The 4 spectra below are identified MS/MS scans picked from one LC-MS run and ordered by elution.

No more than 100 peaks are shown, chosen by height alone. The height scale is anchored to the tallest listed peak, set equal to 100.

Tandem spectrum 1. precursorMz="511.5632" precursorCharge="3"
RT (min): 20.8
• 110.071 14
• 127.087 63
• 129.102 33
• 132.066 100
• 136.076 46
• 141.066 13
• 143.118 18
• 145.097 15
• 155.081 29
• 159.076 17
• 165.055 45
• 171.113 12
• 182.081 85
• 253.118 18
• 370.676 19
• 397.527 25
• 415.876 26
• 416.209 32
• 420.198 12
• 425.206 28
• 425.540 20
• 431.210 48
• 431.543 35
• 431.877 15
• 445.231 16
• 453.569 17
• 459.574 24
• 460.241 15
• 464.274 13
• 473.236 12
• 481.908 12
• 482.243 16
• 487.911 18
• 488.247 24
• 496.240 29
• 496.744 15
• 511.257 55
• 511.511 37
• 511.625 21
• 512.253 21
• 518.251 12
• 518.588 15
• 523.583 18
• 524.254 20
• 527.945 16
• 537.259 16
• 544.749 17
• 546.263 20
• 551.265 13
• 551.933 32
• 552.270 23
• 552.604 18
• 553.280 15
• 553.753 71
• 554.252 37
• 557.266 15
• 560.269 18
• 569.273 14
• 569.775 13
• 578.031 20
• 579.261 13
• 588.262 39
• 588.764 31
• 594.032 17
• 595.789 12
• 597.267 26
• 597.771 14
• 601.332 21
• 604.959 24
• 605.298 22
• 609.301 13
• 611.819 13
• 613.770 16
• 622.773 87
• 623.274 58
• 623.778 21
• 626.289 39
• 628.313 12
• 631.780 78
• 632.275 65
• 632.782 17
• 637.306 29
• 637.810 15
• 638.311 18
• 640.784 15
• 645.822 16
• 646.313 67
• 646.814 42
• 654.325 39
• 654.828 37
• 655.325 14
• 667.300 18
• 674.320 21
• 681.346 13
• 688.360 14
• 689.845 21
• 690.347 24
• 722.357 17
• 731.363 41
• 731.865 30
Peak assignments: imm. H (110.07) | b(2)-NH3 2+ (127.09) | imm. Y (136.08) | y(1) (182.08) | y(2) (253.12) | internal IGHH (445.23) | b(4) (464.27) | b(9) 2+ (496.24) | b(9) 2+ isotope (496.74) | b(10)-H2O 2+ (544.75) | b(10) 2+ (553.75) | b(10) 2+ isotope (554.25) | b(11)-H2O 2+ (588.26) | b(11)-H2O 2+ isotope (588.76) | b(11) 2+ (597.27) | b(11) 2+ isotope (597.77) | b(5) (601.33) | b(12)-H2O 2+ (631.78) | b(12)-H2O 2+ isotope (632.28) | b(12)-H2O 2+ 2nd isotope (632.78) | b(12) 2+ (640.78) | b(13)-H2O 2+ (667.30) | b(6) (688.36)
Top candidate: RIGHHSTSDDSSAY (confident, 99%)
Calculated monoisotopic mass: 1531.6651 Da; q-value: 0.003; Species: Homo sapiens; Neutral mass: 1531.668 Da

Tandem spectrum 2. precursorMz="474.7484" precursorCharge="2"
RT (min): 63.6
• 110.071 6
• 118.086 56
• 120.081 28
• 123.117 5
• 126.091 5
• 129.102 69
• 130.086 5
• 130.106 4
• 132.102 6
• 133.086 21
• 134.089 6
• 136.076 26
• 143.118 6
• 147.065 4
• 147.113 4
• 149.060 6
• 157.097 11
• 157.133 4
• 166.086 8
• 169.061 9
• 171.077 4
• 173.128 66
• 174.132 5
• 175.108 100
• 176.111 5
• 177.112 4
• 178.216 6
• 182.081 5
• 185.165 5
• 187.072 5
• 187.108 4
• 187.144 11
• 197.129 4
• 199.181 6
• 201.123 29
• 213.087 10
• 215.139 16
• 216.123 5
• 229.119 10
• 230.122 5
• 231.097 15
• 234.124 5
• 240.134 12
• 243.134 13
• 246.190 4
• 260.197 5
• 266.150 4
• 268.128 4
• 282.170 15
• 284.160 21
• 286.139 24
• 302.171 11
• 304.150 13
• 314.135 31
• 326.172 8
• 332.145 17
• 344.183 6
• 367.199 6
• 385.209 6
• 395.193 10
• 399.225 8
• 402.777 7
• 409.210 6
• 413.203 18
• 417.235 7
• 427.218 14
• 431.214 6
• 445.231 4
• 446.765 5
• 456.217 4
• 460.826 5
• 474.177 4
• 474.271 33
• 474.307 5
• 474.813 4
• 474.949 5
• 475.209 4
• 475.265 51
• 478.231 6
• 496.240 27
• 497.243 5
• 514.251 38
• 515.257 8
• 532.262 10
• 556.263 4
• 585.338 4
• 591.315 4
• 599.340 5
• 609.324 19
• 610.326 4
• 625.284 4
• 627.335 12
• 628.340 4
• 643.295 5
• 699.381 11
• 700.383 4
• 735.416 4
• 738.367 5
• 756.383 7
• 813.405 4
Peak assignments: y(1) (118.09) | y(2)-H2O (157.10) | a(2) (173.13) | a(2) isotope (174.13) | y(2) (175.11) | y(2) isotope (176.11) | b(2) (201.12) | b(3)-H2O (284.16) | y(3)-H2O (286.14) | b(3) (302.17) | y(3) (304.15) | internal TET-H2O (314.14) | internal LTE-H2O (326.17) | internal TET (332.15) | internal LTE (344.18) | y(4)-H2O (399.23) | b(4)-H2O (413.20) | y(4) (417.24) | b(4) (431.21) | internal LTET (445.23) | b(5)-H2O (514.25) | b(5)-H2O isotope (515.26) | b(5) (532.26) | b(6)-H2O (627.34) | b(6)-H2O isotope (628.34) | b(7)-H2O (756.38) | b(8)-H2O (813.41)
Top candidate: SLTETIEGV (confident, 99%)
Calculated monoisotopic mass: 947.4811 Da; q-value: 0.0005; Species: Homo sapiens; Neutral mass: 947.482 Da

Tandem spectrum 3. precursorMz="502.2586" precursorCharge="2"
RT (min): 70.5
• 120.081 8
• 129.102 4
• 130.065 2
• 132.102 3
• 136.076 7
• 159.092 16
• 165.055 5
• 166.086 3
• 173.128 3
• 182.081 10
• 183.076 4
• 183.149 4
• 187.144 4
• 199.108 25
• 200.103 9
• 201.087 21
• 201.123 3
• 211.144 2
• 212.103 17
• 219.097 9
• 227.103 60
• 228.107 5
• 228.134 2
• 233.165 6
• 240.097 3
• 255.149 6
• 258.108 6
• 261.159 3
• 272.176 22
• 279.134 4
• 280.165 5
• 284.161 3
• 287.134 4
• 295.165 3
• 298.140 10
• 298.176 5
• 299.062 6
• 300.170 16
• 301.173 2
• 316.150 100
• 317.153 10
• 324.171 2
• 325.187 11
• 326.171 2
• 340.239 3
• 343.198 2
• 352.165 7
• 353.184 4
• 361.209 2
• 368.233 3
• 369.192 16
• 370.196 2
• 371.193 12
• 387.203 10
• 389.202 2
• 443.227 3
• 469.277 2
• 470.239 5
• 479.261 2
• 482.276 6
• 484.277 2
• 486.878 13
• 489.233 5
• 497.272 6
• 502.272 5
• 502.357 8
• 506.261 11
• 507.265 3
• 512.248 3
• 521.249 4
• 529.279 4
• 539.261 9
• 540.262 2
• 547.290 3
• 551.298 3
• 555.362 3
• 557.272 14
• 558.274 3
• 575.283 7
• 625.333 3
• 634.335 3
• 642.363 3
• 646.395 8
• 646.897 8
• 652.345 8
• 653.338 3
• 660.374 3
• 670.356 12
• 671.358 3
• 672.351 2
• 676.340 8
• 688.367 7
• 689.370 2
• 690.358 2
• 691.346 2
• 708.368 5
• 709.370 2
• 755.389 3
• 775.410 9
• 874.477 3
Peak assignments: imm. W (159.09) | y(2)-H2O (201.09) | y(2) (219.10) | a(2) (272.18) | internal SIP-H2O (280.17) | y(3)-H2O (298.14) | internal SIP (298.18) | b(2) (300.17) | b(2) isotope (301.17) | y(3) (316.15) | y(3) isotope (317.15) | b(3)-H2O (369.19) | b(3)-H2O isotope (370.20) | b(3) (387.20) | internal LSTS (389.20) | b(4)-H2O (470.24) | a(5) (547.29) | b(5)-H2O (557.27) | b(5)-H2O isotope (558.27) | b(5) (575.28) | a(6) (660.37) | b(6)-H2O (670.36) | b(6)-H2O isotope (671.36) | b(6) (688.37) | b(6) isotope (689.37)
Top candidate: WLSTSIPEA (confident, 99%)
Calculated monoisotopic mass: 1002.5022 Da; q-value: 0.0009; Species: Homo sapiens; Neutral mass: 1002.503 Da
Likely co-fragmented peptide: AQSPIPNLY, charge 2, m/z 501.77; its peaks: y(1) (182.08) | b(2) (200.10) | b(3) (287.13) | y(2) (295.17) | b(5) (497.27) | y(4) (506.26) | b(7) (708.37)

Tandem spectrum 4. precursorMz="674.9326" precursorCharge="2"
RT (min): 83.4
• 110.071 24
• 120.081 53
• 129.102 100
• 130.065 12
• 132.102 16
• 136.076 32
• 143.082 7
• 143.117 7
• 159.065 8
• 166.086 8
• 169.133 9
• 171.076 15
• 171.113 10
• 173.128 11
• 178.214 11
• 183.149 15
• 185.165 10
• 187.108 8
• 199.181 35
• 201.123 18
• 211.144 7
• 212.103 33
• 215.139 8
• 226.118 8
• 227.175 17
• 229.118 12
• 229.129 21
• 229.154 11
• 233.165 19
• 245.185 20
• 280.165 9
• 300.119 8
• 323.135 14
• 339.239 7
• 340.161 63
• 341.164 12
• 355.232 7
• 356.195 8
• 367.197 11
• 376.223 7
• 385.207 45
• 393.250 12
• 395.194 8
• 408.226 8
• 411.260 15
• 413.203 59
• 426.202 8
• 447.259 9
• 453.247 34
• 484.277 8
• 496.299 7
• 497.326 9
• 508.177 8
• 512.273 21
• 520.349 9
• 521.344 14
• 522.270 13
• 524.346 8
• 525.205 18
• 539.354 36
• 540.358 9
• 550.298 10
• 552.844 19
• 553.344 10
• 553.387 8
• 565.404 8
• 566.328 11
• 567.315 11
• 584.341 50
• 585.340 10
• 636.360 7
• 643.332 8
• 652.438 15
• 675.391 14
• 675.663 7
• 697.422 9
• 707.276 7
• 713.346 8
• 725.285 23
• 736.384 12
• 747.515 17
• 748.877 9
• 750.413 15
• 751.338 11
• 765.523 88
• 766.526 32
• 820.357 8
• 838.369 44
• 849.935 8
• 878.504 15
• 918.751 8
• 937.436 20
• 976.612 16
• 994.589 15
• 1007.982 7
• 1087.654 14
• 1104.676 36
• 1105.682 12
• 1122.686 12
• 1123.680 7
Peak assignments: y(1) (132.10) | a(2) (199.18) | b(2) (227.18) | y(2) (245.19) | internal LKP (339.24) | internal PNQ (340.16) | internal PNQ isotope (341.16) | y(3)-H2O (355.23) | internal NQL (356.20) | internal PLSI (411.26) | internal IPNQ (453.25) | b(10) 2+ (552.84) | b(10) 2+ isotope (553.34) | b(5) (565.40) | y(5)-NH3 (567.32) | y(5) (584.34) | y(5) isotope (585.34) | b(6) (652.44) | y(6) (697.42) | b(7)-H2O (747.52) | b(7) (765.52) | b(7) isotope (766.53) | b(9) (976.61) | y(9) (994.59) | b(10)-NH3 (1087.65) | b(10) (1104.68) | b(10) isotope (1105.68) | y(10) (1122.69) | y(10) isotope (1123.68)
Top candidate: LLKPLSIPNQLL (confident, 99%)
Calculated monoisotopic mass: 1347.8490 Da; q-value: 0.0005; Species: Homo sapiens; Neutral mass: 1347.851 Da

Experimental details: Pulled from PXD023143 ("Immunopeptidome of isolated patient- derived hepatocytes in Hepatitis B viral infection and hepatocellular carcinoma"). The sample was obtained from Homo sapiens. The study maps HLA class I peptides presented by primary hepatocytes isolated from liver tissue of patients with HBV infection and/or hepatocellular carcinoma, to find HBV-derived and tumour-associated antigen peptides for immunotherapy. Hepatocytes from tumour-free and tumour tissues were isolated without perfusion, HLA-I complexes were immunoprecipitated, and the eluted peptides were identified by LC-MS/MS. Recorded for this sample: extract: HLA-I bound peptides (immunoprecipitation). Protease digestion: not performed. Fragmentation by HCD; spectra measured on Orbitrap Fusion Lumos.